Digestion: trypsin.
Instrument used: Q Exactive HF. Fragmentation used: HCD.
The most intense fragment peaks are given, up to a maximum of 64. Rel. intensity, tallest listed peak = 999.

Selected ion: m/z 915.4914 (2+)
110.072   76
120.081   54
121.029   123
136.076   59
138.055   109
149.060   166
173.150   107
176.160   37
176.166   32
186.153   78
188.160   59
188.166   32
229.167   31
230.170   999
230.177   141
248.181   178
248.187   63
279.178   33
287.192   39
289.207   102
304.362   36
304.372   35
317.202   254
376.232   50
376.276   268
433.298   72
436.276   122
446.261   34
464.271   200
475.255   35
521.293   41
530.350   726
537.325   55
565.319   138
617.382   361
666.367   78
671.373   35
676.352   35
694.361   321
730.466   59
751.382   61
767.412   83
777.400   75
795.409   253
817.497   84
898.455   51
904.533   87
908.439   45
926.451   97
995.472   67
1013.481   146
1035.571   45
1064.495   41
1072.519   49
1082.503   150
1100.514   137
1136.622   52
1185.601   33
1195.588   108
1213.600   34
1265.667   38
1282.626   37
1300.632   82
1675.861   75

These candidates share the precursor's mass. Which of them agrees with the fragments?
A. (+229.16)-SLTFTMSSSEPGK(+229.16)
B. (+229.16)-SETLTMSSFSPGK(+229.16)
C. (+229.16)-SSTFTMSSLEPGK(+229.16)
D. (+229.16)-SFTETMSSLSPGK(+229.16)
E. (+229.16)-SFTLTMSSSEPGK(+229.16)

Option D, (+229.16)-SFTETMSSLSPGK(+229.16). Series b and y, matched ions: 5 for A, 7 for B, 5 for C, 20 for D and 8 for E.

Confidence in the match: 0.99
Matched peaks:
| m/z | ion |
|---|---|
| 376.276 | y1 |
| 433.298 | y2 |
| 530.350 | y3 |
| 617.382 | y4 |
| 730.466 | y5 |
| 817.497 | y6 |
| 904.533 | y7 |
| 1035.571 | y8 |
| 1136.622 | y9 |
| 1265.667 | y10 |
| 317.202 | b1 |
| 464.271 | b2 |
| 565.319 | b3 |
| 694.361 | b4 |
| 795.409 | b5 |
| 926.451 | b6 |
| 1013.481 | b7 |
| 1100.514 | b8 |
| 1213.600 | b9 |
| 1300.632 | b10 |
| 446.261 | b2-H2O |
| 676.352 | b4-H2O |
| 777.400 | b5-H2O |
| 908.439 | b6-H2O |
| 995.472 | b7-H2O |
| 1082.503 | b8-H2O |
| 1195.588 | b9-H2O |
| 1282.626 | b10-H2O |
| 289.207 | a1 |
| 436.276 | a2 |
| 537.325 | a3 |
| 666.367 | a4 |
| 767.412 | a5 |
| 898.455 | a6 |
| 1072.519 | a8 |
| 1185.601 | a9 |
| 120.081 | immonium F |
| 230.170 | intact tag |